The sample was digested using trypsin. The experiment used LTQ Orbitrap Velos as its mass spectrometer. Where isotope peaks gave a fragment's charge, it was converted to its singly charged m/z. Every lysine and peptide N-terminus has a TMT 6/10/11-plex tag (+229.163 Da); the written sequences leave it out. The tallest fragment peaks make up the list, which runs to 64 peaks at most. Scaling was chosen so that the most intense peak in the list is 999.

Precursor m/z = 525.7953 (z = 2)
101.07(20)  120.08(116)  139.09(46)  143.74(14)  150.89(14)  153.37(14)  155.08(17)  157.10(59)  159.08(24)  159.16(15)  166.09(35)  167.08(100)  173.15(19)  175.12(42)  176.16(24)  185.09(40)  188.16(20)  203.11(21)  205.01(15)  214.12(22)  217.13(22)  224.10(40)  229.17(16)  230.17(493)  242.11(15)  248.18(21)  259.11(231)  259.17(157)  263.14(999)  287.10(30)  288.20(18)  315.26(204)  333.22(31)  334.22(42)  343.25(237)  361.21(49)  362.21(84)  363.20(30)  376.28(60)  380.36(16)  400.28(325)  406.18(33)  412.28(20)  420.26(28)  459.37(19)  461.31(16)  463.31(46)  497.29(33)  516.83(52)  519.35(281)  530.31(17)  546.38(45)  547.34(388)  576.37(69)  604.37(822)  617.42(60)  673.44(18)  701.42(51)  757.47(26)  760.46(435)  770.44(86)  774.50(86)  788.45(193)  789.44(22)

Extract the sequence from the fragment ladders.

A neutral mass of 1049.576 Da follows from the precursor at m/z 525.7953 with charge 2+.

b series, read from the N-terminus, starting from a proton (1.007):
b1 343.25: +342.24 = L/I with the terminal +229.16
b2 400.28: +57.03 = G
b3 547.34: +147.06 = F
b4 604.37: +57.03 = G
b5 701.42: +97.05 = P
b6 788.45: +87.03 = S
Last b -> MH+ - H2O (whole peptide): 244.12 = a mass that would fit F + P, or L/I + M

What the steps support is LGFGPS<244.12>; they leave the rest open. Mass does not tell L from I, so L stands for either.

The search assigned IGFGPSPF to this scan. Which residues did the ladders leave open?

PF weighs 244.121, for the gap of 244.12.
Total: 1049.575 Da calculated, 1049.576 Da from the precursor.

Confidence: 99%
Annotation:
m/z 263.14: y2
m/z 604.37: b4
m/z 230.17: cleaved tag
m/z 760.46: a6
m/z 547.34: b3
m/z 400.28: b2
m/z 519.35: a3
m/z 343.25: b1
m/z 315.26: a1
m/z 788.45: b6
m/z 120.08: imm(F)
m/z 167.08: internal-PS-H2O
m/z 770.44: b6-H2O
m/z 576.37: a4
m/z 157.10: internal-PS-CO
m/z 701.42: b5
m/z 185.09: internal-PS
m/z 224.10: internal-GPS-H2O
m/z 166.09: y1
m/z 155.08: internal-GP
m/z 242.11: internal-GPS